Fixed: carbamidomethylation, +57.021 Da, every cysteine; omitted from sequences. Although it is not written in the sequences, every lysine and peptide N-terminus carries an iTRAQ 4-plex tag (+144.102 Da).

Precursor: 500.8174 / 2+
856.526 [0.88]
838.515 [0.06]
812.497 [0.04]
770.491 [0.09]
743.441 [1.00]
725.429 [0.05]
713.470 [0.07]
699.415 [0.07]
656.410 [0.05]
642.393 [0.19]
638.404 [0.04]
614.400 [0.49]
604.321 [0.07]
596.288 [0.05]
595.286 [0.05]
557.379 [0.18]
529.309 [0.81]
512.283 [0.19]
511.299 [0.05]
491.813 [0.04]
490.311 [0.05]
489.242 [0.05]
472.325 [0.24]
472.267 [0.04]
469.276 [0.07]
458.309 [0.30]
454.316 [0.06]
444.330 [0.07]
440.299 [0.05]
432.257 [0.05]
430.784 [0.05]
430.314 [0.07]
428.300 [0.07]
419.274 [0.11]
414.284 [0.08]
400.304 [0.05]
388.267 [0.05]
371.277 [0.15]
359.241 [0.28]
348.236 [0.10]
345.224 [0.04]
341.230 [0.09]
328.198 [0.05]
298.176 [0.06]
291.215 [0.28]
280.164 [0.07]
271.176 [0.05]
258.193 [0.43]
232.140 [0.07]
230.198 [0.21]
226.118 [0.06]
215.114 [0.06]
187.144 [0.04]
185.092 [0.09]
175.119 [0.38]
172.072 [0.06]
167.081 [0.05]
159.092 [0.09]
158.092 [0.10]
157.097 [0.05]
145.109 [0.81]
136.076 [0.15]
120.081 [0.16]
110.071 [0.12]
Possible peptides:
1) ITLPSIGR, probability 99%
Modifications: only the fixed ones
Chemical formula: C42[13C]3H81N12[15N]O12
Explained intensity: 57%
Bond coverage: 7 of 7
From protein: SEC23-interacting protein (Sec23ip, Q6NZC7)
Protein positions: 516-523
Taxon: Mus musculus
Precursor neutral mass: 999.620 Da
Peak assignments: 145.11 -> cleaved tag | 157.10 -> internal-PS-CO | 158.09 -> y1-NH3 | 167.08 -> internal-PS-H2O | 175.12 -> y1 | 185.09 -> internal-PS | 215.11 -> y2-NH3 | 230.20 -> a1 | 232.14 -> y2 | 258.19 -> b1 | 280.16 -> internal-LPS-H2O | 298.18 -> internal-LPS | 328.20 -> y3-NH3 | 341.23 -> b2-H2O | 345.22 -> y3 | 359.24 -> b2 | 432.26 -> y4 | 444.33 -> a3 | 454.32 -> b3-H2O | 472.33 -> b3 | 491.81 -> prec-H2O 2+ | 511.30 -> y5-H2O | 512.28 -> y5-NH3 | 529.31 -> y5 | 638.40 -> b5-H2O | 642.39 -> y6 | 656.41 -> b5 | 725.43 -> y7-H2O | 743.44 -> y7

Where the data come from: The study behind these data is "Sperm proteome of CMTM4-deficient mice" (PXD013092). The sample was obtained from Mus musculus. The sample: material: sperm; itraq mix: Cmtm4 knockout and wild type. Proteins were digested with trypsin. Note that the instrument was Q Exactive.